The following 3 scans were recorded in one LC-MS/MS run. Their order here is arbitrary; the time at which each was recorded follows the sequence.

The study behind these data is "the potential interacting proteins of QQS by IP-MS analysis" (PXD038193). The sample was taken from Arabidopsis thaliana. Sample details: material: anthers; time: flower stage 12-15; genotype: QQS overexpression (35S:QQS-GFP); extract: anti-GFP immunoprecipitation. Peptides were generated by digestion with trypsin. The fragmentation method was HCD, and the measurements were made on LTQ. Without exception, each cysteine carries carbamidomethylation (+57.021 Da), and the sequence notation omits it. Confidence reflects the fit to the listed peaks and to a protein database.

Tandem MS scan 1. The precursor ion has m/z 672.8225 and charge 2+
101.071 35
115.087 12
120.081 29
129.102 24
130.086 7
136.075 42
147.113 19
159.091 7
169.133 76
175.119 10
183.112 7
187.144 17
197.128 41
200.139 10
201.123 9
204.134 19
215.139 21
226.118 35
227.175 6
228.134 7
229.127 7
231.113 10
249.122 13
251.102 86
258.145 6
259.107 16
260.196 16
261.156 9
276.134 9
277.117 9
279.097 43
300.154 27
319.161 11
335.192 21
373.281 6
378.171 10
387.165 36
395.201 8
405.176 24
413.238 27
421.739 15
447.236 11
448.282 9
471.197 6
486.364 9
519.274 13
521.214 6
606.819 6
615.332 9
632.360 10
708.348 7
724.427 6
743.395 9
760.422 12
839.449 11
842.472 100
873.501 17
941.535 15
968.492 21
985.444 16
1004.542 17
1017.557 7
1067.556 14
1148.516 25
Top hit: PVYGGYGGFWGGK
Estimated confidence: firm
Fragment annotation:
120.081 imm. F
129.102 y1-H2O
130.086 y1-NH3
136.075 imm. Y
147.113 y1
159.091 imm. W
169.133 a2
197.128 b2
204.134 y2
261.156 y3
447.236 y4
708.348 y7
985.444 y10
1148.516 y11
RT: 40.0 min

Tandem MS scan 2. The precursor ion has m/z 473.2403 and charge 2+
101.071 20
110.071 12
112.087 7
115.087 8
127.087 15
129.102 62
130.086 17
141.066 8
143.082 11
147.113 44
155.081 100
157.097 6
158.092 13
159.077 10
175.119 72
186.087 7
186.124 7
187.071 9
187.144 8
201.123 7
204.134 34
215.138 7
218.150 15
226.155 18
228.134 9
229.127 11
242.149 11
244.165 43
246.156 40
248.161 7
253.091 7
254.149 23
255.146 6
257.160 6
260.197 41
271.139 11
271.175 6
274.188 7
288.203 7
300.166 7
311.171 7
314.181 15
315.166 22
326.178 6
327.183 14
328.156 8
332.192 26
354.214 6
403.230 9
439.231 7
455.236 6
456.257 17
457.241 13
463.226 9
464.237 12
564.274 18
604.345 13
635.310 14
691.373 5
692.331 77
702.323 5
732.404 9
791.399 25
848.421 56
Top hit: PGVGATNSSR
Estimated confidence: firm
Fragment annotation:
112.087 imm. R-NH3
127.087 a2
155.081 b2
158.092 y1-NH3
175.119 y1
226.155 a3
228.134 int. VGA
254.149 b3
311.171 b4
463.226 y4
464.237 parent-H2O++
564.274 y5
635.310 y6
692.331 y7
791.399 y8
848.421 y9
RT: 6.8 min

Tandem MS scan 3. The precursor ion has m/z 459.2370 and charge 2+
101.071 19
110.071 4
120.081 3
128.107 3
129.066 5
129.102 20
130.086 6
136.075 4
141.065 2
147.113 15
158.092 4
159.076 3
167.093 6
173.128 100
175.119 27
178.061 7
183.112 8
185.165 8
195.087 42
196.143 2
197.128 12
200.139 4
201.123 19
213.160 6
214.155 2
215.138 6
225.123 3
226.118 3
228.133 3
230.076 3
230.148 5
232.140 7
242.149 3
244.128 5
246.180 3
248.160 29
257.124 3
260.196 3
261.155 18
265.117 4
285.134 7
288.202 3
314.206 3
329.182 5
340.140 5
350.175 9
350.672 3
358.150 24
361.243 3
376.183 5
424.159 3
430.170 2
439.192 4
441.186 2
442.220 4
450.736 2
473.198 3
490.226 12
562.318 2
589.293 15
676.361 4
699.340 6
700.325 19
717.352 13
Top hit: SLQVNDNK
Estimated confidence: firm
Fragment annotation:
101.071 imm. Q
129.102 y1-H2O
130.086 y1-NH3
147.113 y1
173.128 a2
183.112 b2-H2O
200.139 int. QV-CO
201.123 b2
214.155 int. LQ-CO
228.133 int. QV
230.076 int. ND
242.149 int. LQ
244.128 y2-NH3
261.155 y2
329.182 b3
350.175 y6-H2O++
376.183 y3
473.198 y4-NH3
490.226 y4
589.293 y5
699.340 y6-H2O
700.325 y6-NH3
717.352 y6
RT: 8.0 min